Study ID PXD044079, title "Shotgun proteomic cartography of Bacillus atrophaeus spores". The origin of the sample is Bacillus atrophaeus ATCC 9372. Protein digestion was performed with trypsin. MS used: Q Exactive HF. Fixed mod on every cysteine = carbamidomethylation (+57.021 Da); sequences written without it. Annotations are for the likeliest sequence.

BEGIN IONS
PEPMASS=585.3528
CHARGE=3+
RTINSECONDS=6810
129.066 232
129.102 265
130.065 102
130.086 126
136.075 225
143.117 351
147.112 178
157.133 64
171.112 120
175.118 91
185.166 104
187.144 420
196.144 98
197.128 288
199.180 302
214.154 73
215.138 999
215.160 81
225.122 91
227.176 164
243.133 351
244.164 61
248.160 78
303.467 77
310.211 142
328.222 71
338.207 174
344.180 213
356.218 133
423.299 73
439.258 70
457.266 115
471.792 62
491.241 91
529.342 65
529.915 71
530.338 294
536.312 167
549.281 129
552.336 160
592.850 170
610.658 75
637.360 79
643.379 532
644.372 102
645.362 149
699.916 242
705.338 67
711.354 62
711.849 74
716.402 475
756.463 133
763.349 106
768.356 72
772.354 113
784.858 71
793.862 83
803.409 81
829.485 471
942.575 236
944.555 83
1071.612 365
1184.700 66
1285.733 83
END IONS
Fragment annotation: 147.112 y1 +K | 530.338 y4 +NRL | 645.362 y5 +D | 716.402 y6 +A | 829.485 y7 +L | 942.575 y8 +L | 471.792 y8++ | 1071.612 y9 +E | 536.312 y9++ | 1184.700 y10 +I | 592.850 y10++ | 1285.733 y11 +T | 643.379 y11++ | 699.916 y12++ +I | 756.463 y13++ +L | 243.133 b2 +EI | 356.218 b3 +L | 129.102 y1-H2O | 130.086 y1-NH3 | 225.122 b2-H2O | 338.207 b3-H2O | 552.336 b5-H2O | 215.138 a2 | 328.222 a3 | 199.180 internal IL-CO | 227.176 internal IL | 344.180 internal TIE | 457.266 internal ITIE
Likeliest peptide: EILITIELLADNRLK, probability 99%
PTMs: none
Calculated mass: 1753.0349 Da
Precursor error: +0.9 ppm
Protein's organism: Bacillus atrophaeus
Observed mass: 1753.037 Da